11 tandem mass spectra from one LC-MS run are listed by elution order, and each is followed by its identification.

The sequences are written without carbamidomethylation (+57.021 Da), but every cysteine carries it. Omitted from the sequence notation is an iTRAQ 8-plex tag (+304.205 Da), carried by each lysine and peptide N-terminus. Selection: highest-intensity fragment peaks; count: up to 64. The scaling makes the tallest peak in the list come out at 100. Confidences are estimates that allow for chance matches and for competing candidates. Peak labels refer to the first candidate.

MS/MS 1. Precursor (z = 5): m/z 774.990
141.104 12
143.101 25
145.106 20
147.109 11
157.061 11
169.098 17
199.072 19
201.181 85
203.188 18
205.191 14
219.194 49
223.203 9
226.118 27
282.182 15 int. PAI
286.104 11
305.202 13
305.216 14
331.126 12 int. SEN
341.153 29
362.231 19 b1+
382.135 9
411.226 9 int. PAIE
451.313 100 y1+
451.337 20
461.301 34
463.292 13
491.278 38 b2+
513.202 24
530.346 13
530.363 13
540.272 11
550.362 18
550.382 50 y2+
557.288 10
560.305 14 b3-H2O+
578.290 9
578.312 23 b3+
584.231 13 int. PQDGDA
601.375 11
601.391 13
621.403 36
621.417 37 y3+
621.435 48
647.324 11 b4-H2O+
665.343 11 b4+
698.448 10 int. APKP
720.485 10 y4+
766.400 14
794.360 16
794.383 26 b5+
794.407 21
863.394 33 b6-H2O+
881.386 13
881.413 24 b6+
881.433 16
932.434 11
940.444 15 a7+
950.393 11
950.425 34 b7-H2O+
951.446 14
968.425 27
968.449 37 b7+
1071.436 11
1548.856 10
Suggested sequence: GESSESSPQDGDAPKPAIEEGGSSENVAVK
Conf.: 90%
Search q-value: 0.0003
Source protein: Cytochrome b5 heme-binding domain-containing protein (Ahy_B05g074016, A0A444YXP0)
Location: 180-209
Protein's organism: Arachis hypogaea

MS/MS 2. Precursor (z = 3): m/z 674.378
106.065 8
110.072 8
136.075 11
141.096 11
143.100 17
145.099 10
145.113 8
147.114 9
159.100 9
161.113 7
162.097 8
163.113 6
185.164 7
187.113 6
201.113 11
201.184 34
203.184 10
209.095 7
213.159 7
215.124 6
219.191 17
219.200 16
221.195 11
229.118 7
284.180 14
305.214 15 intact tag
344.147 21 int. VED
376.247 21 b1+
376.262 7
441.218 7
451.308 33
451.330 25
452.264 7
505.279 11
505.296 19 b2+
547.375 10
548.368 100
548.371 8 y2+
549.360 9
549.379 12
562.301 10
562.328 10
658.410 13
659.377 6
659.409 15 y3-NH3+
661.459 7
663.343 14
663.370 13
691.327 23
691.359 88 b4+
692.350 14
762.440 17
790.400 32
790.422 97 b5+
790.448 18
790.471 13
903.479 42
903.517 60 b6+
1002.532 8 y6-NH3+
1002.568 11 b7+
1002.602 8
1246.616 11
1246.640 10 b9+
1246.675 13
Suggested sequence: AEGEVIVEDVQPK
Conf.: 99%
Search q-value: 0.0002

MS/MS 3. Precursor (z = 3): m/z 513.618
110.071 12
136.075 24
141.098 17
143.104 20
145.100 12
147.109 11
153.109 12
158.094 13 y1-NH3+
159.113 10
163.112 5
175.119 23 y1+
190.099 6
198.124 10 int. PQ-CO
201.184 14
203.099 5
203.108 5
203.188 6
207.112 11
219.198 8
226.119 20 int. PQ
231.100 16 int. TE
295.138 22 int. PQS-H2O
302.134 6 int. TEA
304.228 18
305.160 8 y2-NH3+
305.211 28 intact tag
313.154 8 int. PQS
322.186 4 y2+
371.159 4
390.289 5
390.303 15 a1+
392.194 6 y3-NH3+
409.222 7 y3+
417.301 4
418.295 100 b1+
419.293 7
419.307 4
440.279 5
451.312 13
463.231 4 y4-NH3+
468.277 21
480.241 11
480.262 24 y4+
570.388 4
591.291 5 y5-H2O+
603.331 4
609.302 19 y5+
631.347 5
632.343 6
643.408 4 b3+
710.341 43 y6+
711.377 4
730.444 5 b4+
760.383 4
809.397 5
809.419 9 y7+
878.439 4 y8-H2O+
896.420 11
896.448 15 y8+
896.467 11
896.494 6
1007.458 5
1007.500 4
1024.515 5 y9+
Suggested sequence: IPQSVTEASFR
Conf.: 99%
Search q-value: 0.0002

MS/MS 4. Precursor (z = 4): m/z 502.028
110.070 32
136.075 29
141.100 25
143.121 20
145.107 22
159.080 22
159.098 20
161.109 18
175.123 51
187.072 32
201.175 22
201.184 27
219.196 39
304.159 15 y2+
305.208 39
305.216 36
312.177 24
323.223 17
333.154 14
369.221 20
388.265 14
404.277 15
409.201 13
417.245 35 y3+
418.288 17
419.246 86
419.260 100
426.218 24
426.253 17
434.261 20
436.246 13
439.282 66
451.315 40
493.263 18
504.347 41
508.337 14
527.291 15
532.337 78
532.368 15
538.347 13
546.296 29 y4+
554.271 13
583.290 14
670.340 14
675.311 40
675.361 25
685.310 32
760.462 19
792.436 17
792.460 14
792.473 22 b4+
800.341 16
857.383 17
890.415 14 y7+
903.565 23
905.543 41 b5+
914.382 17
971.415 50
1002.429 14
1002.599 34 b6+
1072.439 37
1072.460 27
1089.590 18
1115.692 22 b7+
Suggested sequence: FRPSIPLSQEELER
Conf.: 90%
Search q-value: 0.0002

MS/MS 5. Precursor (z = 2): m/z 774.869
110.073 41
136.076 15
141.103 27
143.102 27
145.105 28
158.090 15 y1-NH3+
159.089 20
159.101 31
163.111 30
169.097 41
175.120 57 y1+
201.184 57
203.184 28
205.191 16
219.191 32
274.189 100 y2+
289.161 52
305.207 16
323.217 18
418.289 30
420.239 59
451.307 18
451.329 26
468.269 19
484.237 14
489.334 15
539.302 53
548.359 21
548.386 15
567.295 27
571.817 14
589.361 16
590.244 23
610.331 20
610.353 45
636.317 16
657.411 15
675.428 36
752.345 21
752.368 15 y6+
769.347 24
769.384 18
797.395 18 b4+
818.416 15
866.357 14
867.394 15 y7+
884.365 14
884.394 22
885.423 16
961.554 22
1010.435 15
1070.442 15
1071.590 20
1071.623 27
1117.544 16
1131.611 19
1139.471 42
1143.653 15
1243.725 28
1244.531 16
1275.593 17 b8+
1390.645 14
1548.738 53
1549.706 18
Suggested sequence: TEFDSFEDVR
Conf.: 90%
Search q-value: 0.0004
Source protein: Lipoxygenase (Ahy_A09g045482, A0A445BMH6)
Location: 308-317
Protein's organism: Arachis hypogaea

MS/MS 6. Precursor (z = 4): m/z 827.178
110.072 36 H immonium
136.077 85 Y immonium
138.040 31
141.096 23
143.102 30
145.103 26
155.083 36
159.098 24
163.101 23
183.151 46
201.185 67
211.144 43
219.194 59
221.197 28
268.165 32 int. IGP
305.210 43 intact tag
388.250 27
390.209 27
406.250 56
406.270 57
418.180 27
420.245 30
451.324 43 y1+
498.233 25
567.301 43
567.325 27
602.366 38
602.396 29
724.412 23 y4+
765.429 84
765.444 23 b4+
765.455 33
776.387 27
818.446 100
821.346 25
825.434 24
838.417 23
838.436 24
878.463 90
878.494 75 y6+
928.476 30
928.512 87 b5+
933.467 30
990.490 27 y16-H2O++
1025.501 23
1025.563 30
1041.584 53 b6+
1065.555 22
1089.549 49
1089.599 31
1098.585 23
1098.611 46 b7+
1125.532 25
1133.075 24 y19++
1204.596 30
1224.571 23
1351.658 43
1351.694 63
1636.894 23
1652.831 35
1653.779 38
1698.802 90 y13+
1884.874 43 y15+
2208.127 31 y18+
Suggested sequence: TPVYYIGPLIADPSDQQHQPGGESK
Conf.: 90%
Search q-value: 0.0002
Source protein: Glycosyltransferase (DS421_19g635310, A0A6B9V2A3)
Location: 236-260
Protein's organism: Arachis hypogaea

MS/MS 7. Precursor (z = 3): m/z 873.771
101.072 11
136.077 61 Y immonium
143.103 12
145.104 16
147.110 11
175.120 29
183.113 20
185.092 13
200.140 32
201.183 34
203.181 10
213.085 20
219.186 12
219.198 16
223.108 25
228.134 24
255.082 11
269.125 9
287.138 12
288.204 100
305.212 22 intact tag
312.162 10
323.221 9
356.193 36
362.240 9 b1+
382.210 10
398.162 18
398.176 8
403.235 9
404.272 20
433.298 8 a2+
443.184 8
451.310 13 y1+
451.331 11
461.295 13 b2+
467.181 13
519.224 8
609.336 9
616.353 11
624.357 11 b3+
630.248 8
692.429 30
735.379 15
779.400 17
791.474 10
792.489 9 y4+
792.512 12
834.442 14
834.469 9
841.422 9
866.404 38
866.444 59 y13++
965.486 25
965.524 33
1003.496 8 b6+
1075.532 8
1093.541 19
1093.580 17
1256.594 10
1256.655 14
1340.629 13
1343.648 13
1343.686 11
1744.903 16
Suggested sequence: GVYTYDYGDTVGMTPLMK
Conf.: 90%
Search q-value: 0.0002
Source protein: tryptophan synthase (Ahy_B10g105933, A0A444X989)
Location: 351-368
Protein's organism: Arachis hypogaea

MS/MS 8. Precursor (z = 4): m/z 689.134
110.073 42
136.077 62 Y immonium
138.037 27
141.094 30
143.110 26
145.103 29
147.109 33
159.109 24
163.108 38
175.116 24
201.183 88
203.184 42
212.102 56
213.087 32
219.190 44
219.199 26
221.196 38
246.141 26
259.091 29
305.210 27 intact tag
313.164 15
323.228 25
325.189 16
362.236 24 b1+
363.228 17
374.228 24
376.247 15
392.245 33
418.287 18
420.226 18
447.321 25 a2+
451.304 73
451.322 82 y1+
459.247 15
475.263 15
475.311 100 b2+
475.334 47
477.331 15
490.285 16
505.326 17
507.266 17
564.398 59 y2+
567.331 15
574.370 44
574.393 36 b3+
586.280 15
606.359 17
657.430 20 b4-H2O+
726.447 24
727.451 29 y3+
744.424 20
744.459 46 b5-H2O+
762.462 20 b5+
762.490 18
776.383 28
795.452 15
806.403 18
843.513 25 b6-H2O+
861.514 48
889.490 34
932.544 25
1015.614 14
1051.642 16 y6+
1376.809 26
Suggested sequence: GLVTSVAQQVDGENPNLYIK
Conf.: 90%
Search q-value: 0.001
Source protein: 4-coumarate--CoA ligase (Ahy_B01g055092, A0A445AV13)
Location: 212-231
Protein's organism: Arachis hypogaea

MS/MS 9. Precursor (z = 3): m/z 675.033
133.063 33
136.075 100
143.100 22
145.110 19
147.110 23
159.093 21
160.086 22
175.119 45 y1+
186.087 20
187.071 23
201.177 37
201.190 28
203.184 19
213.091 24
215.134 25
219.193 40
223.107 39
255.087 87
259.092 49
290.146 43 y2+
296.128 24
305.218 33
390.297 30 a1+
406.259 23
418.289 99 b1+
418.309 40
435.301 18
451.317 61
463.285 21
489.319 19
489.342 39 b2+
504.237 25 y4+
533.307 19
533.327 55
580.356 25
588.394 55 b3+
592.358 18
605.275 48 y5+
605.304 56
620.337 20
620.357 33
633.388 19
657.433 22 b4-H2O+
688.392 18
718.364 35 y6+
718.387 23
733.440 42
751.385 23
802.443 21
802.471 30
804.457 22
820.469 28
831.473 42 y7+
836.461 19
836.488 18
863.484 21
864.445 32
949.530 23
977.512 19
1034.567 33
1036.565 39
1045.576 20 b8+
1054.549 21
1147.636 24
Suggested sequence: IAVSPDGTFLLTVDDR
Conf.: 99%
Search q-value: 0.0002

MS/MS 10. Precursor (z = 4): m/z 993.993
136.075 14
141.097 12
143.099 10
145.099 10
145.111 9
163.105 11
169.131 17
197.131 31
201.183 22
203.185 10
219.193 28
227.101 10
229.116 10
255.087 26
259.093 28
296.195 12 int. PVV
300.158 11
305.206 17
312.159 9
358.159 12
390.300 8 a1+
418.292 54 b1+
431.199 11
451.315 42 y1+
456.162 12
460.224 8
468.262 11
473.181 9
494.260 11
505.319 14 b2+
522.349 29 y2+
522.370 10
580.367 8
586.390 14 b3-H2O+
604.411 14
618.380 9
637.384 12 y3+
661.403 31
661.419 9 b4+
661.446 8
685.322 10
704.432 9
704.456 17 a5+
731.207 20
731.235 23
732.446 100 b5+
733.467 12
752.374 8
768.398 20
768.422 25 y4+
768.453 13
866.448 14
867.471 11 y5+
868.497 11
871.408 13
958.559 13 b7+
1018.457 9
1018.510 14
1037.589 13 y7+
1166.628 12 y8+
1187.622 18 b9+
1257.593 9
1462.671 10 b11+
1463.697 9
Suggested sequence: LSVGAPENDCDITPVVSESSANFIEGLVMDAK
Conf.: 90%
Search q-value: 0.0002

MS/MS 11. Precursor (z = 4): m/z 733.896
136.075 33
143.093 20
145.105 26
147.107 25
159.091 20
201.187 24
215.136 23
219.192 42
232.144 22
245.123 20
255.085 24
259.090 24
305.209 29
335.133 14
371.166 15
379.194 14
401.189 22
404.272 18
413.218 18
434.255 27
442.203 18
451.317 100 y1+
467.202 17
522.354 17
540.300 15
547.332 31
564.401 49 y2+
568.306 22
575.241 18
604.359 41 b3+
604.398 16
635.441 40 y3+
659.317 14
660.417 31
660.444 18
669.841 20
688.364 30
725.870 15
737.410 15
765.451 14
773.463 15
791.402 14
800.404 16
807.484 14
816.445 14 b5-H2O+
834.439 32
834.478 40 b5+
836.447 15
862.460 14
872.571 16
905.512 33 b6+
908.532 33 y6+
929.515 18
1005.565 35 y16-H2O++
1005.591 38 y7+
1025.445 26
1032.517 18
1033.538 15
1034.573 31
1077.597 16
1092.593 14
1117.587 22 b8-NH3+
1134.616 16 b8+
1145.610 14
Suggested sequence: VAEMVAQTFGEILFSPGSEALK
Conf.: 90%
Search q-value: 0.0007

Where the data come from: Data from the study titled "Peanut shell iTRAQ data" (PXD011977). The sample analysed here came from Arachis hypogaea. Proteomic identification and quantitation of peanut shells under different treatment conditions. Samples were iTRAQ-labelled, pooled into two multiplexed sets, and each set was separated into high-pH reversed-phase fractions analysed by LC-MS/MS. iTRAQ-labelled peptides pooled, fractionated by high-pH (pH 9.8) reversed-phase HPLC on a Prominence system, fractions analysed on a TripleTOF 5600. Sample conditions: run type: fraction series; material: shell; extract: high-pH reversed-phase peptide fraction; itraq channels: mixed treatment conditions. Enzyme: trypsin. Spectra were acquired on TripleTOF 5600.